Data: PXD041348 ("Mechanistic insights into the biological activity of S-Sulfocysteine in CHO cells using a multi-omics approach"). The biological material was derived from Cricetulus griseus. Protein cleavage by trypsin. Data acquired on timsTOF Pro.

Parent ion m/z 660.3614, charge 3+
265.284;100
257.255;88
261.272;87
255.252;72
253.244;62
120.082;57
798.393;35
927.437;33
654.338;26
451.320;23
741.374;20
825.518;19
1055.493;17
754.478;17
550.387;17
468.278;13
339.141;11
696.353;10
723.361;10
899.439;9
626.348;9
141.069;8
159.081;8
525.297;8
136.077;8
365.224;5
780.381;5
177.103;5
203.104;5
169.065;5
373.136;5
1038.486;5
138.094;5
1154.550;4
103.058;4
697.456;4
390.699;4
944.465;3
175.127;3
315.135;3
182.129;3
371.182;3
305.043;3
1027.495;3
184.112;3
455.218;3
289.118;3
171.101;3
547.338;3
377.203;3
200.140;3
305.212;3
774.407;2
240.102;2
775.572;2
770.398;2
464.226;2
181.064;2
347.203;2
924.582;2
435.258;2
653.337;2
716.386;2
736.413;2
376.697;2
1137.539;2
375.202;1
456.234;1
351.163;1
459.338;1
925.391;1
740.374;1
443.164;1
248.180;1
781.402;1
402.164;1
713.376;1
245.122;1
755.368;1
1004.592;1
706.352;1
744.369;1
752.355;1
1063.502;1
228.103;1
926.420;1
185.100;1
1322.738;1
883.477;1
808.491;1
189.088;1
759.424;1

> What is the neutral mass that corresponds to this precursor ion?
1978.062 Da = 3 × (m/z − 1.00728).

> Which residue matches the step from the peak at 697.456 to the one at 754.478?
Spacing 57.022 -> glycine (G), residue mass 57.021.

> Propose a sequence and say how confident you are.
(tmtpro)-YGESGEQVAGFVK(tmtpro)
Certainty: 99%

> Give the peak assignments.
imm F 120.082, imm Y 136.077, cleaved tag 305.212, int(VAGF) 375.202, int(SGEQ) 402.164, y1 451.320, b1 468.278, b2 525.297, y2 550.387, a3 626.348, b3 654.338, y3 697.456, a4 713.376, b4-H2O 723.361, b4 741.374, y4 754.478, a5 770.398, b5-H2O 780.381, b5 798.393, y5-NH3 808.491, y5 825.518, a6 899.439, y6 924.582, b6 927.437, a7 1027.495, b7 1055.493, b8-NH3 1137.539, b8 1154.550

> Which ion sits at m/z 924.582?
The peak at m/z 924.582 is the ion y6, which here means the last 6 residues (VAGFVK), charge 1+.

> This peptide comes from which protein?
Carboxypeptidase (Ctsa, A0A8C2MCT4), residues 443 to 455 (shared; other genes: 1).